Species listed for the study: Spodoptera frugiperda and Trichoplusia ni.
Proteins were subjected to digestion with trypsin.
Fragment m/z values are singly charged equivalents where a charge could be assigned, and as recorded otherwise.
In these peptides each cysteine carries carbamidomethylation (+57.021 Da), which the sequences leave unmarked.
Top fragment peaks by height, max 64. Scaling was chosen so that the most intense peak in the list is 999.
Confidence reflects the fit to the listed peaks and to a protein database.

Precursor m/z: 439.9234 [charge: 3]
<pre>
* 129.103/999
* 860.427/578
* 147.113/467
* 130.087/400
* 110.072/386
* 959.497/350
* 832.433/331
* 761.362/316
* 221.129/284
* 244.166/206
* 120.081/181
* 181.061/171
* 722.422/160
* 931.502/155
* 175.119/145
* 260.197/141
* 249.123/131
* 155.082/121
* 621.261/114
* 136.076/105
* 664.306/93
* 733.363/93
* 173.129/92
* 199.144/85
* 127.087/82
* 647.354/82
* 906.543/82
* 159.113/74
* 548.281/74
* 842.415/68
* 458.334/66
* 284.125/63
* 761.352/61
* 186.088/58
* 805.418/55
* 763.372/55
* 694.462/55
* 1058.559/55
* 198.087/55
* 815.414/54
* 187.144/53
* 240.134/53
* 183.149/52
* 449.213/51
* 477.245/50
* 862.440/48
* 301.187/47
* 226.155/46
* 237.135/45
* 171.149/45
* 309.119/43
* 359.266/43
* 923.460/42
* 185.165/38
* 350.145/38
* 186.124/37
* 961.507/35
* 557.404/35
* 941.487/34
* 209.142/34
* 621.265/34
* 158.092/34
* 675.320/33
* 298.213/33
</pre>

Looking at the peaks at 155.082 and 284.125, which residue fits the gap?
Gap: 129.043 | Match: glutamate (E) | Residue mass: 129.043

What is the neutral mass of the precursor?
1316.748 Da, which is the difference m/z − 1.00728 multiplied by 3.

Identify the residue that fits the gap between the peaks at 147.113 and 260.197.
Gap: 113.084 | Match: leucine or isoleucine (L/I) | Residue mass: 113.084

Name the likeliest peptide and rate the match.
PGEKPDHVVVIK (prob. 0.99)

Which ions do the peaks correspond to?
147.113 is y1; 260.197 is y2; 359.266 is y3; 458.334 is y4; 557.404 is y5; 694.462 is y6; 906.543 is y8; 155.082 is b2; 284.125 is b3; 761.362 is b7; 860.427 is b8; 959.497 is b9; 1058.559 is b10; 129.103 is y1-H2O; 130.087 is y1-NH3; 842.415 is b8-H2O; 941.487 is b9-H2O; 127.087 is a2; 733.363 is a7; 832.433 is a8; 931.502 is a9; 171.149 is internal VV-CO; 199.144 is internal VV; 209.142 is internal HV-CO; 226.155 is internal KP; 237.135 is internal HV; 298.213 is internal VVV; 350.145 is internal PDH; 449.213 is internal PDHV; 548.281 is internal PDHVV; 647.354 is internal PDHVVV; 110.072 is immonium H

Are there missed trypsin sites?
No missed sites.

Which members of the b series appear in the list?
b2, b3, b7, b8, b9 and b10.

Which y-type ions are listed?
y1, y2, y3, y4, y5, y6 and y8.

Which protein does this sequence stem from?
Inositol-3-phosphate synthase (LOC118271915, A0A9R0DMG0, Spodoptera frugiperda), residues 374 to 385; it is shared, with other genes numbering 2.